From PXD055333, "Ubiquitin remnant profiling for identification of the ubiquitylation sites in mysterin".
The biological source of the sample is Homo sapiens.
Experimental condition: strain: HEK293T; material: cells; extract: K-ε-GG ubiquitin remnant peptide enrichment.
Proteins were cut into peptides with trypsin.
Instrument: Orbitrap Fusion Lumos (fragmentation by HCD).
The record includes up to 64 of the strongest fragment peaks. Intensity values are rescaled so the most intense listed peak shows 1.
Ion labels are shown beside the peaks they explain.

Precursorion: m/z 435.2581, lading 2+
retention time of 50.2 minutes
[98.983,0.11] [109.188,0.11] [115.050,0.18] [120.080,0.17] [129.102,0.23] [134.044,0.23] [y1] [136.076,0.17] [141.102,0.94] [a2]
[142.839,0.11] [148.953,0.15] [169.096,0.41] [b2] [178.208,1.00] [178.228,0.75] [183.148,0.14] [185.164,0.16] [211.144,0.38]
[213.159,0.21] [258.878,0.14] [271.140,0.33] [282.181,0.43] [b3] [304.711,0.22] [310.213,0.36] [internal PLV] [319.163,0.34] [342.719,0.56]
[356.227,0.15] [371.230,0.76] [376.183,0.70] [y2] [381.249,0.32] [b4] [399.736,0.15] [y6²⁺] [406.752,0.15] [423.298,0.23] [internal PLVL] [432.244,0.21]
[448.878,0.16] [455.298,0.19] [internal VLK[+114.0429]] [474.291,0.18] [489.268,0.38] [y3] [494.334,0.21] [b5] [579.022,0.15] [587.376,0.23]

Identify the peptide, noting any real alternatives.
1. APLVLK[+114.0429]D - high